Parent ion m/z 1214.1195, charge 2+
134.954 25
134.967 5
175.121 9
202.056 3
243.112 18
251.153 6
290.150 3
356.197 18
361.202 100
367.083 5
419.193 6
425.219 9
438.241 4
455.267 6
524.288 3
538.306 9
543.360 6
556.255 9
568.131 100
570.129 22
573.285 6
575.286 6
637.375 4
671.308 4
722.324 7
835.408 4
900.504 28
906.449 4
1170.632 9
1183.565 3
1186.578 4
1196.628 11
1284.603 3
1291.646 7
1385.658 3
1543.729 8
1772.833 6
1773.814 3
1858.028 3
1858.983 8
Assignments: 175.121: y1, 290.150: y2, 419.193: y3, 575.286: y5, 722.324: y6, 835.408: y7, 906.449: y8, 1183.565: y10, 1284.603: y11, 1385.658: y12, 1543.729: y14, 1772.833: y16, 243.112: b3, 356.197: b4, 455.267: b5, 438.241: b5-17, 524.288: b6-18, 637.375: b7-18
Proposed sequence: NGALVSITQGTTTNYAIM[+15.9949]GVEDR [fairly high]
Modified residues: oxidation on M18 | Calculated monoisotopic mass: 2426.1748 Da | Intensity explained: 23% | Bonds covered: 15 of 22 | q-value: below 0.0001 | Precursor neutral mass: 2426.224 Da | Order taken from the database: N1-A3, S6-I7, T8-Q9, G10-T11, N14-Y15, G19-V20

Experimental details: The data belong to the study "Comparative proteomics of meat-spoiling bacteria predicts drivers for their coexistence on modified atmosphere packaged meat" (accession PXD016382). Conditions of this sample: material: bacterial cells; medium: meat simulation medium; time: exponential growth phase. Proteolytic enzyme: trypsin. The fragmentation method was HCD, and the measurements were made on Q Exactive HF-X.